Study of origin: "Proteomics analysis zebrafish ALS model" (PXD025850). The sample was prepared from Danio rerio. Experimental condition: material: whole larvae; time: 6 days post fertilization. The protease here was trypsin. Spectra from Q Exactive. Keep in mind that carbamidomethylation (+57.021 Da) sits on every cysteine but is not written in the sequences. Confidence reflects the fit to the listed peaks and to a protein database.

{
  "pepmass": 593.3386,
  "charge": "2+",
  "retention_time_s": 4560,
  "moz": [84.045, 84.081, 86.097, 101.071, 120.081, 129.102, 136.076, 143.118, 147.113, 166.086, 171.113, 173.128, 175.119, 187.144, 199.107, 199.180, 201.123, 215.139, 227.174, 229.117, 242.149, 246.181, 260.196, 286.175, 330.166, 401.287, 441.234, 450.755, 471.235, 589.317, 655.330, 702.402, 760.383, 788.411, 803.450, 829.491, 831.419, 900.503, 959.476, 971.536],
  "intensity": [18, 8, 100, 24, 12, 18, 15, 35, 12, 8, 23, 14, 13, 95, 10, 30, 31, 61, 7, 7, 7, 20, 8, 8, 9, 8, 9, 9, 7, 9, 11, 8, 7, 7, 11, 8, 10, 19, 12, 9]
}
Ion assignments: 147.11 -> y1, 246.18 -> y2, 589.32 -> y5, 702.40 -> y6, 803.45 -> y7, 900.50 -> y8, 450.76 -> y8²⁺, 971.54 -> y9, 215.14 -> b2, 286.18 -> b3, 129.10 -> y1-H2O, 187.14 -> a2, 171.11 -> internal-PT-CO, 199.11 -> internal-PT, 201.12 -> internal-EV-CO, 229.12 -> internal-EV, 441.23 -> internal-PTIE, 655.33 -> internal-PTIEVD, 84.05 -> Imm-E-H2O, 84.08 -> Imm-K-NH3, 86.10 -> Imm-L/I
Possible identities:
* TLAPTIEVDVK [0.99]
Modifications: none; Calculated mass: 1184.6653 Da; Error: -2.2 ppm; Explained intensity: 67%; Bond coverage: 7 of 10; Protein: Titin isoform X1 (ttn.1, A0AC58GHJ4)